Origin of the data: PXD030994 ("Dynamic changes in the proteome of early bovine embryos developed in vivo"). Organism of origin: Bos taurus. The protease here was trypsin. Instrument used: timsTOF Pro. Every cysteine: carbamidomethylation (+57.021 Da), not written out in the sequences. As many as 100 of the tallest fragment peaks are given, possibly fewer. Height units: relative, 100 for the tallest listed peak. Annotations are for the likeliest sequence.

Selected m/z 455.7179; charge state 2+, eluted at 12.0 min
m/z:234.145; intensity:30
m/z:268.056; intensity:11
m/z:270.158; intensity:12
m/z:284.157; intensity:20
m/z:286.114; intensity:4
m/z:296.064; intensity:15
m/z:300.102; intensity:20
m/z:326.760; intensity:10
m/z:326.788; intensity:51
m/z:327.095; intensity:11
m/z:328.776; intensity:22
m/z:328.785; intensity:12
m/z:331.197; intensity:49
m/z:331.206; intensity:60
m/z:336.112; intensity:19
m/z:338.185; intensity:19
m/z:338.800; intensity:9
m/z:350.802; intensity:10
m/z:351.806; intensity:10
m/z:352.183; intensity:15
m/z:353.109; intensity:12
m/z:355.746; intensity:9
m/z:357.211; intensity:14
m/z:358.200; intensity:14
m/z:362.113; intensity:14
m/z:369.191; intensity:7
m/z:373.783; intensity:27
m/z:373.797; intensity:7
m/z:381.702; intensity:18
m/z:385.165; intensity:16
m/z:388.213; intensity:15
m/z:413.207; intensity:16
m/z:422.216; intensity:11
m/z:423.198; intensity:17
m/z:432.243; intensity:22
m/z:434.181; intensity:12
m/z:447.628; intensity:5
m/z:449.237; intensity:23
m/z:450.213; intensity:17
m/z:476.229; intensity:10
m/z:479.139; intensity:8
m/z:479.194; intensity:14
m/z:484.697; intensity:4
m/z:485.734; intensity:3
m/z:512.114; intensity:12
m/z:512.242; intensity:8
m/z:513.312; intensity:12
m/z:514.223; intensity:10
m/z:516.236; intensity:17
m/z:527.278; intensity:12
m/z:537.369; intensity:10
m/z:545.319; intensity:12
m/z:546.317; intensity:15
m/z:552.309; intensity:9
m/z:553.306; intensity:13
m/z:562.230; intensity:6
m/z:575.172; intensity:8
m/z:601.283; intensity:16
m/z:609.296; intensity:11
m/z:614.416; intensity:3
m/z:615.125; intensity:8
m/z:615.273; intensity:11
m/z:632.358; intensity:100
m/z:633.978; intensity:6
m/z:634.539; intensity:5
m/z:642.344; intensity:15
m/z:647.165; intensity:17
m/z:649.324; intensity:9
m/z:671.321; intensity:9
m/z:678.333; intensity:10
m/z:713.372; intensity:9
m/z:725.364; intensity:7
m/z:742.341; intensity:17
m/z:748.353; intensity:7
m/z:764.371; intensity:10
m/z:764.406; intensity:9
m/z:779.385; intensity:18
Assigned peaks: 234.145 (y2 +SK), 331.197 (y3 +P), 432.243 (y4 +T), 545.319 (y5 +L), 632.358 (y6 +S), 779.385 (y7 +M[Oxidation]), 479.194 (b4), 562.230 (b5-H2O)
Likeliest peptide: MM[Oxidation]SLTPSK, 0.65 or M[Oxidation]MSLTPSK, 0.35
The fragments leave the site open.
Measured neutral mass: 909.421 Da